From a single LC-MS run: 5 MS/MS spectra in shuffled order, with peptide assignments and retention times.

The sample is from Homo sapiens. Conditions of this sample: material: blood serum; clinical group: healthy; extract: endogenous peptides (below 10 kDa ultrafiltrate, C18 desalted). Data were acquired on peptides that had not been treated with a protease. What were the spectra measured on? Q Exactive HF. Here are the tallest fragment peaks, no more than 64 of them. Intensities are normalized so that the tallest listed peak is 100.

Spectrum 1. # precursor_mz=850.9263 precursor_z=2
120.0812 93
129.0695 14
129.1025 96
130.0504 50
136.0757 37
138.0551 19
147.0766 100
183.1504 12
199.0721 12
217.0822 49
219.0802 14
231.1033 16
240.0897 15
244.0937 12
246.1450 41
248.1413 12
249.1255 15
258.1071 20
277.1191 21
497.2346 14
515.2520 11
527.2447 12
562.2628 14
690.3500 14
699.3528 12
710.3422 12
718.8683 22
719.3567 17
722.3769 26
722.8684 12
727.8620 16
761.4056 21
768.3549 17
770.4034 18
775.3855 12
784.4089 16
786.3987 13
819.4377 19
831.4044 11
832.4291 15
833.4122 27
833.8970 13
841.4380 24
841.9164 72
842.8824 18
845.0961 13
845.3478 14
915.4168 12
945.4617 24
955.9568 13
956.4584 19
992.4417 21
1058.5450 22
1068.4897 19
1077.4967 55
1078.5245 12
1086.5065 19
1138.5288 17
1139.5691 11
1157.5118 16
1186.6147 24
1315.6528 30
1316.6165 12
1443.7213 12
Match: EQKEQLNRIEEGLD
Chance of being right: 0.99
Other contenders: n/a
Explained peaks: 841.92: prec-H2O++, 1315.65: y11, 722.38: y12++, 945.46: y8, 1186.61: y10, 718.87: b12-H2O++, 1058.55: y9, 258.11: b2, 719.36: b12-NH3++, 727.86: b12++, 784.41: b13++, 497.23: b4-H2O, 690.35: b11-H2O++, 786.40: y13++, 699.35: b11++, 1443.72: y12, 831.40: y7, 515.25: b4
tR = 24.7 min

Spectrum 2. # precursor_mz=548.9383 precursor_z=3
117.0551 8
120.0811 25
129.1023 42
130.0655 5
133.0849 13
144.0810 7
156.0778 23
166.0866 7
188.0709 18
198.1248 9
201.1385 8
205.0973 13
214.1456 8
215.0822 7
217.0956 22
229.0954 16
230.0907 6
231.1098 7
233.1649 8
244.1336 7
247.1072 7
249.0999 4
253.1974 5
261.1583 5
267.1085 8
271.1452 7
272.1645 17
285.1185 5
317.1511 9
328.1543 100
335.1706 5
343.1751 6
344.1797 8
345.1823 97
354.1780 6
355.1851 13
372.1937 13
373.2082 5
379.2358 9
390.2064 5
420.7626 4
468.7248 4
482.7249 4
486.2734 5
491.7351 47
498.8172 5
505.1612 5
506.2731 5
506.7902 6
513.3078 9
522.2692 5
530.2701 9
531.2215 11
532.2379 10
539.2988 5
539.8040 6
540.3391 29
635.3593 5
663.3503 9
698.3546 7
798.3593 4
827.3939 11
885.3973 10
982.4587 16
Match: (pyro)-QYKFLPSELRDEH
Chance of being right: 0.99
Other contenders: n/a
Explained peaks: 491.74: y8++, 120.08: F immonium, 156.08: y1, 982.46: y8, 372.19: b6-NH3++, 885.40: y7, 663.35: b5, 267.11: y2-H2O, 247.11: a2, 285.12: y2, 635.36: a5, 335.17: y5++, 482.72: y8-H2O++, 798.36: y6
tR = 38.9 min

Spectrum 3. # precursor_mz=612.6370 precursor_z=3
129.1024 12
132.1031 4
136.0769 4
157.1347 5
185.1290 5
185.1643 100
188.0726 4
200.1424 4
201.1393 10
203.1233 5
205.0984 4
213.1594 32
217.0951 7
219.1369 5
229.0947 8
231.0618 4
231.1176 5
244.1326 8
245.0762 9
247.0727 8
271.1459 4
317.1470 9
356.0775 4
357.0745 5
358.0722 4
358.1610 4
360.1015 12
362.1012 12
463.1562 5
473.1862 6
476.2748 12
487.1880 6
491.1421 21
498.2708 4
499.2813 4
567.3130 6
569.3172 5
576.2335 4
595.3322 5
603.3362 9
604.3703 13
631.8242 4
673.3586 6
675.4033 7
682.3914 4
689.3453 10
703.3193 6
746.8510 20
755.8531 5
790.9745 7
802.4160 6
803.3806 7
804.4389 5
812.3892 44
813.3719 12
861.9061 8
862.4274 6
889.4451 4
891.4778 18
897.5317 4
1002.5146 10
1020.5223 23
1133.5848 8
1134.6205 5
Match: LVMDDEIESEAKKESL
Chance of being right: 0.99
Other contenders: n/a
Explained peaks: 185.16: a2, 812.39: y14++, 213.16: b2, 1020.52: y9, 491.14: MDDE internal, 746.85: y13++, 891.48: y8, 604.37: y5, 362.10: MDD internal, 360.10: DDE internal, 476.27: y4, 689.35: y12++, 1002.51: y9-H2O, 245.08: DE internal, 1133.58: y10, 861.91: y15++, 247.07: MD internal, 675.40: y6, 803.38: y14-H2O++, 567.31: y10++, 473.19: DDEI internal, 804.44: y7, 203.12: VM-CO internal, 219.14: y2, 231.12: VM internal, 132.10: y1, 231.06: DD internal, 631.82: y11++, 358.16: DEI internal
tR = 38.3 min

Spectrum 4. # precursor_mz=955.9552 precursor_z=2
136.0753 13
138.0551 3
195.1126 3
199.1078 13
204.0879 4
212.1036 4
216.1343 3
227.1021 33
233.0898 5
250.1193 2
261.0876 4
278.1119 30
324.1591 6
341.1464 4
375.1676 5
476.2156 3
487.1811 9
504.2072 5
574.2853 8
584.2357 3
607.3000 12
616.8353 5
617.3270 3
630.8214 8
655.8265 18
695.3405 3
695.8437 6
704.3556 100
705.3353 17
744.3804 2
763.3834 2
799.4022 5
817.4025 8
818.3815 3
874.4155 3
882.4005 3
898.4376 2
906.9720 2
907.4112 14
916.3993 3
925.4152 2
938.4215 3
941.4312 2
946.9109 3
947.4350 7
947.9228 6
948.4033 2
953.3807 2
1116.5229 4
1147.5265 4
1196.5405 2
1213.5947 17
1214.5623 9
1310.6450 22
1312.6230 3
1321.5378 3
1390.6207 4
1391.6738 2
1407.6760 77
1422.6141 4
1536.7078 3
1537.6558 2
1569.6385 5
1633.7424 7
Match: YNPEPPPPRTHYSNIE
Chance of being right: 0.99
Other contenders: n/a
Explained peaks: 704.36: y12++, 1407.68: y12, 227.10: PE internal, 278.11: b2, 1310.65: y11, 655.83: y11++, 1213.59: y10, 136.08: Y immonium, 199.11: PE-CO internal, 607.30: y10++, 487.18: b4-NH3, 817.40: y14++, 1633.74: b14-NH3, 947.44: prec-NH3++, 695.84: y12-NH3++, 504.21: b4, 375.17: b3, 212.10: NP internal, 261.09: b2-NH3, 341.15: NPE internal, 1116.52: y9, 695.34: y12-H2O++, 476.22: a4, 874.42: y15++, 1536.71: b13, 195.11: PP internal, 584.24: b5-NH3, 250.12: a2
tR = 23.2 min

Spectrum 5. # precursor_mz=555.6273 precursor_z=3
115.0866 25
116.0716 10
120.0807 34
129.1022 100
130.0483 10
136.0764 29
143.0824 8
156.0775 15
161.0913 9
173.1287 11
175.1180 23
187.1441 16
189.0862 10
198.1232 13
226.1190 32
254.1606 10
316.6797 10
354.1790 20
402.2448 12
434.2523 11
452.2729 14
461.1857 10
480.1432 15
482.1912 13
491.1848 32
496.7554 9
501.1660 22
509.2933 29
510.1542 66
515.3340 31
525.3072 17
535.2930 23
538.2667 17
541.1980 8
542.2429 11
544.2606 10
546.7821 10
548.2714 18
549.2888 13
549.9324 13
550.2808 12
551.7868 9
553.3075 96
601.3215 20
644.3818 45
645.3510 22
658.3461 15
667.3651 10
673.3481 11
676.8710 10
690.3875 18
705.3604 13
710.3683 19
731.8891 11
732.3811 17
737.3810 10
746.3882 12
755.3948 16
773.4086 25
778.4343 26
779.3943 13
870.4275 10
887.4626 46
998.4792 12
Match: RPPTTPQNEEIRAVG
Chance of being right: 0.99
Other contenders: n/a
Explained peaks: 553.31: b5, 887.46: y8, 644.38: y6, 515.33: y5, 778.43: b7, 773.41: y7, 535.29: b5-H2O, 710.37: b12++, 548.27: y10-NH3++, 755.39: y7-H2O, 746.39: y14-NH3++, 998.48: y9-NH3, 402.24: y4, 434.25: b4-H2O, 737.38: b13-NH3++, 870.43: y8-NH3, 316.68: b6-H2O++, 254.16: b2
tR = 21.2 min